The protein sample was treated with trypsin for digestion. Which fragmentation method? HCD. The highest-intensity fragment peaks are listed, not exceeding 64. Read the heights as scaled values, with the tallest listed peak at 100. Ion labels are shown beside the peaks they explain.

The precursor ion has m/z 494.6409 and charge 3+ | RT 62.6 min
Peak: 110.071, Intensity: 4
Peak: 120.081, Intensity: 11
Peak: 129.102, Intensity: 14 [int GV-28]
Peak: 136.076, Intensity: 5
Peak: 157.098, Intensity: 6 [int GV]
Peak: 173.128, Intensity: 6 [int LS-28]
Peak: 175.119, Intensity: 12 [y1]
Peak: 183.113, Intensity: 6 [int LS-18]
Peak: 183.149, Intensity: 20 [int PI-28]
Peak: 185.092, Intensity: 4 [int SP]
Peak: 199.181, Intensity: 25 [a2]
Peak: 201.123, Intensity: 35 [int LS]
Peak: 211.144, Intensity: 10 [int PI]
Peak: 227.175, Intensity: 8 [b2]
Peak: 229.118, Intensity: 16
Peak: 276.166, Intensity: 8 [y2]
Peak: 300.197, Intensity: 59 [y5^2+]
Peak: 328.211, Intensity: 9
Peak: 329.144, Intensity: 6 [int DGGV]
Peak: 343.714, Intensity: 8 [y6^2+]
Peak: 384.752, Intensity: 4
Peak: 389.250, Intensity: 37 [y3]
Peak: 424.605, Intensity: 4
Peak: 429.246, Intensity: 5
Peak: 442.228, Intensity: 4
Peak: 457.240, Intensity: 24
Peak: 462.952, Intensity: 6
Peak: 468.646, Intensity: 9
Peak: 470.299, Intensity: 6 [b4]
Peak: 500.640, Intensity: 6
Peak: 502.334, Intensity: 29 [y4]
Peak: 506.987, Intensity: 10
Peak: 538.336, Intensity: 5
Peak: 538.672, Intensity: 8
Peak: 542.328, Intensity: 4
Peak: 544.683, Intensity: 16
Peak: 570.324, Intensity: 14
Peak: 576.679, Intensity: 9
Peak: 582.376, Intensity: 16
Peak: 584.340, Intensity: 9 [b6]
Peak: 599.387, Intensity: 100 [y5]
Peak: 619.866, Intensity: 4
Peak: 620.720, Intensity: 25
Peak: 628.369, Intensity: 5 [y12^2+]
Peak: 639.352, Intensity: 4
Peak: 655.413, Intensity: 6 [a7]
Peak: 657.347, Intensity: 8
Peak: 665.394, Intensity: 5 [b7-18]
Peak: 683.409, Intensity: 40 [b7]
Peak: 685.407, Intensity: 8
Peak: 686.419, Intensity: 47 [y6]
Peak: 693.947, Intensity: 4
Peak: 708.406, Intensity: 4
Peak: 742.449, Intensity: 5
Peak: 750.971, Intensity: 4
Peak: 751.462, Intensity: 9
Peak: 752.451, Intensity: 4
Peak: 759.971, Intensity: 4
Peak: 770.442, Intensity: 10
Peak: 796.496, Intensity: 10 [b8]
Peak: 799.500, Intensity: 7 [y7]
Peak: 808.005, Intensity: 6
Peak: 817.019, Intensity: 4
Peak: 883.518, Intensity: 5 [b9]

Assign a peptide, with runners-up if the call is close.
LLKDGGVLSPILTR
Est. probability: 99%

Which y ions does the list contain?
y1, y2, y3, y4, y5, y6, y7 and y12.

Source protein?
Mesoderm-specific transcript homolog protein (MEST, Q5EB52), residues 193 to 206.

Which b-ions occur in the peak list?
b2, b4, b6, b7, b8 and b9.

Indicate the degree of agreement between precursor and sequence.
Calculation gives m/z 494.6398, hence an error of +2.1 ppm.